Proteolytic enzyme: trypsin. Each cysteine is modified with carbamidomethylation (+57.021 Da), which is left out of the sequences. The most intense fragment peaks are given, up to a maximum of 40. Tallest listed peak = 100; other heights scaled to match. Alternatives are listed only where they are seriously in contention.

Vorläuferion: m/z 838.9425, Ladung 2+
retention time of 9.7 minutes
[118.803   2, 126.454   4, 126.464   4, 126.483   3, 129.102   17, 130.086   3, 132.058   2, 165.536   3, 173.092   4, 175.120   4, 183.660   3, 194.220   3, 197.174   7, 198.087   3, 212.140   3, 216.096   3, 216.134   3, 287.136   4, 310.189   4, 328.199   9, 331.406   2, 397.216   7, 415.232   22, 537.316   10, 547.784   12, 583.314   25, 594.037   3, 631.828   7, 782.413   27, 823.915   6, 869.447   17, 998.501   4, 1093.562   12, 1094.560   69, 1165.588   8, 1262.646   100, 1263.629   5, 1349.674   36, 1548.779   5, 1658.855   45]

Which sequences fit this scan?
KAQSPAPQSPTPGPASR, probability 99%

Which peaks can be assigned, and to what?
y1 at 175.120, y8 at 782.413, y9 at 869.447, y11 at 1094.560, y11^2+ at 547.784, y12 at 1165.588, y13 at 1262.646, y13^2+ at 631.828, y14 at 1349.674, y16 at 1548.779, b3 at 328.199, b4 at 415.232, b6 at 583.314, b11 at 1093.562, b3-18 at 310.189, b4-18 at 397.216, int QS-18 at 198.087, int QS at 216.096, int AQS at 287.136

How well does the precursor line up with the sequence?
m/z (calc) = 838.9394; error = +3.7 ppm.

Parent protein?
Uncharacterized protein (SMACR_12856, A0A8S8ZK98), residues 7 to 23.